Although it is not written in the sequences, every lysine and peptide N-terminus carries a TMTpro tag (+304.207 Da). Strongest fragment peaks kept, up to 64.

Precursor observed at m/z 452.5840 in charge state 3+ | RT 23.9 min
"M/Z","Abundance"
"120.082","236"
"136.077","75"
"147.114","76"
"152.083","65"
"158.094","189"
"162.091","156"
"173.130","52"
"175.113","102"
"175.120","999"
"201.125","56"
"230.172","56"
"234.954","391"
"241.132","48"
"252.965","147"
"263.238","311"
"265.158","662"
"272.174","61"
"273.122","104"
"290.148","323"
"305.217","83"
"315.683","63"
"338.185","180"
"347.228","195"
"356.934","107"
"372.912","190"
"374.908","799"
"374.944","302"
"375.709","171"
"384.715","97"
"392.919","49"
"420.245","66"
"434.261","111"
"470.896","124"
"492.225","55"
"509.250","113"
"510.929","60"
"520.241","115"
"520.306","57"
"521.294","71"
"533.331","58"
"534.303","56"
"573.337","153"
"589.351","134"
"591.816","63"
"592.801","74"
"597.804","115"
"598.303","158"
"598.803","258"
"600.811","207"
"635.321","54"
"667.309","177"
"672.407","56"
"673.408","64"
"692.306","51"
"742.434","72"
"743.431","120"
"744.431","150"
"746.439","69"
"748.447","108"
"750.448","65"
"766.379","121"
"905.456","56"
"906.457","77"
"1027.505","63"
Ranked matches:
1) ERVFTEDR [0.99]
PTMs: only the fixed ones | Molecular formula: C52[13C]7H95N15[15N]2O19 | Calculated mass: 1354.7166 Da | Precursor error: +10.0 ppm | Explained intensity: 28% | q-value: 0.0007 | Species: Mus musculus | Residues whose order the peaks leave open: T5-E6
Ions assigned: 120.082 -> immonium F, 158.094 -> y1-NH3, 175.120 -> y1, 273.122 -> y2-NH3, 290.148 -> y2, 305.217 -> whole tag, 434.261 -> b1, 520.241 -> y4, 573.337 -> b2-NH3, 667.309 -> y5, 672.407 -> b3-NH3, 766.379 -> y6, 905.456 -> y7-NH3

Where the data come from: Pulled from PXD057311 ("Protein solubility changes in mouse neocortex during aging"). The specimen is from Mus musculus. The sample: run type: fraction series; material: neocortex; fraction: basic pH fraction 42. The digestion used trypsin. The mass spectrometer used was Orbitrap Exploris 480, with HCD as the fragmentation method.